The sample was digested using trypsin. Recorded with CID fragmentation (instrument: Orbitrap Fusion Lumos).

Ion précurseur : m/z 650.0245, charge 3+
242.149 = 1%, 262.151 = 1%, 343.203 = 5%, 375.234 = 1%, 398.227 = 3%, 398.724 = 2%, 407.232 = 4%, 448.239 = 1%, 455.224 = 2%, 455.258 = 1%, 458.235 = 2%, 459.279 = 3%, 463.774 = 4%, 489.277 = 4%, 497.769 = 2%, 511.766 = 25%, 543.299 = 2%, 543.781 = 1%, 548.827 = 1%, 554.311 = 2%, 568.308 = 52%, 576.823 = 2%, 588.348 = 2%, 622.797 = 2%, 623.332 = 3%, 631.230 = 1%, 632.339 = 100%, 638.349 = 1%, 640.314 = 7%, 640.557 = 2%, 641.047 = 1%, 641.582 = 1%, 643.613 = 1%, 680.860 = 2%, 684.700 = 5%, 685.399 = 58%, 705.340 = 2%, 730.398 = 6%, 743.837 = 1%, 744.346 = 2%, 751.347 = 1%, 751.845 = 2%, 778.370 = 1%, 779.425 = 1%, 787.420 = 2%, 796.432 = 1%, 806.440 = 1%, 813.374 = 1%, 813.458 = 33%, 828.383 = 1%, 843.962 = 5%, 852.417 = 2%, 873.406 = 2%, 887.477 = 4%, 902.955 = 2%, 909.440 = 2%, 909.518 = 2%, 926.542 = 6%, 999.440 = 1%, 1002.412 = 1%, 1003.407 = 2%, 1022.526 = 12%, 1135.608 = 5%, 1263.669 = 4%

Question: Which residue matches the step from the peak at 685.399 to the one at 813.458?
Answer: Difference 128.059, in line with glutamine (Q) (residue mass 128.059).

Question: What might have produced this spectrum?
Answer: ARTEPPAEGLLQPVNLSR
Match probability: 99%

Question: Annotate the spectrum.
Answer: [(242.149, "LQ internal"), (262.151, "y2"), (343.203, "y6++"), (375.234, "y3"), (398.227, "y7-H2O++"), (407.232, "y7++"), (455.224, "b9++"), (455.258, "y8-NH3++"), (458.235, "b4"), (463.774, "y8++"), (489.277, "y4"), (511.766, "b10++"), (548.827, "y10++"), (568.308, "b11++"), (588.348, "y5"), (623.332, "b12-H2O++"), (632.339, "b12++"), (680.860, "b13++"), (685.399, "y6"), (730.398, "b14++"), (787.420, "b15++"), (796.432, "y7-NH3"), (813.458, "y7"), (843.962, "b16++"), (852.417, "b8"), (887.477, "b17++"), (909.440, "b9"), (909.518, "y8-NH3"), (926.542, "y8"), (1022.526, "b10"), (1135.608, "b11"), (1263.669, "b12")]